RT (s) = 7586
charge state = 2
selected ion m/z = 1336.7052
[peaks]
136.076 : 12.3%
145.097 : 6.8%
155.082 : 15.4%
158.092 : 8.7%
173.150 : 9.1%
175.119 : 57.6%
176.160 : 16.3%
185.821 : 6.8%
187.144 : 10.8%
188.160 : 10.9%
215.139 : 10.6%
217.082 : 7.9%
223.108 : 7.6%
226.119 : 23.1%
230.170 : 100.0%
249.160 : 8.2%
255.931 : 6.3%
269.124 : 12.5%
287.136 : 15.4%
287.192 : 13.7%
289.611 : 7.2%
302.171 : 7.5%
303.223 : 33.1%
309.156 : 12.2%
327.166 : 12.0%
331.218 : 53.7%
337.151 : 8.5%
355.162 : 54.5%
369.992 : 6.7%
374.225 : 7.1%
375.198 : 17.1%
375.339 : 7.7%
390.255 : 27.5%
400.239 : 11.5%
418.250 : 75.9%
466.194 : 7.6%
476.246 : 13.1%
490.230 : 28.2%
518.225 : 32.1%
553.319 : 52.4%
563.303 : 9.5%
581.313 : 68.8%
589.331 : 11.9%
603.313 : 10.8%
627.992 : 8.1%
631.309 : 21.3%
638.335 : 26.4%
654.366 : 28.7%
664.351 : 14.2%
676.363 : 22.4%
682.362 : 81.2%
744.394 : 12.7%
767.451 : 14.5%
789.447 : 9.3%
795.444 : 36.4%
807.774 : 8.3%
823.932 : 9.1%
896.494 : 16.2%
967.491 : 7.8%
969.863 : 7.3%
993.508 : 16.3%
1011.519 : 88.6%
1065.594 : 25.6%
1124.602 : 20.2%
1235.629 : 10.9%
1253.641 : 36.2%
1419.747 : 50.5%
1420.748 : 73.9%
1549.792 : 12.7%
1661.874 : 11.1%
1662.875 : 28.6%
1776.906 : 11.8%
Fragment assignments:
230.170 whole tag
1011.519 b7
682.362 b4
418.250 b2
1420.748 y13 iso1
581.313 b3
175.119 y1
355.162 int(EPGA)
331.218 b1
553.319 a3
1419.747 y13
795.444 b5
1253.641 b9
303.223 a1
518.225 int(PGAEY)
654.366 a4
390.255 a2
1065.594 y9
226.119 int(PGA)
676.363 y6
631.309 int(PGAEYI)
1124.602 b8
375.198 y3
993.508 b7-H2O
896.494 b6
155.082 int(PG)
287.136 y2-NH3
767.451 a5
664.351 b4-H2O
476.246 y4
136.076 imm. Y
589.331 y5
1776.906 y16
400.239 b2-H2O
1661.874 y15
1235.629 b9-H2O
187.144 int(TL-CO)
215.139 int(TL)
563.303 b3-H2O
789.447 y7
158.092 y1-NH3
217.082 int(TD)
302.171 int(SIT)
Rank 1: [TMT6plex]-TSYTLTDLEPGAEYIISITAER [confident]
Modified residues: a TMT 6/10/11-plex tag on the N-terminus; Molecular formula: C116[13C]4H191N26[15N]O41; Theoretical neutral mass: 2671.3795 Da; Precursor error: +6.1 ppm; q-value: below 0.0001; Measured neutral mass: 2671.396 Da; Order not shown by the fragments: P10-E13, Y14-I15, A20-E21

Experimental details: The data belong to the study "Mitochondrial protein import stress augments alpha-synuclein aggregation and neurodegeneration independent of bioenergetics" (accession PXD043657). Sample from Mus musculus. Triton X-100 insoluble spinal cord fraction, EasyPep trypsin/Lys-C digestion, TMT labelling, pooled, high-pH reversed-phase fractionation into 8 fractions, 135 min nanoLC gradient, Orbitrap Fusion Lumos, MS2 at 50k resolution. Sample conditions: material: spinal cord, Triton X-100 insoluble fraction; extract: 0.5% Triton X-100 insoluble fraction. Proteolysis was carried out with trypsin. MS instrument: Orbitrap Fusion Lumos.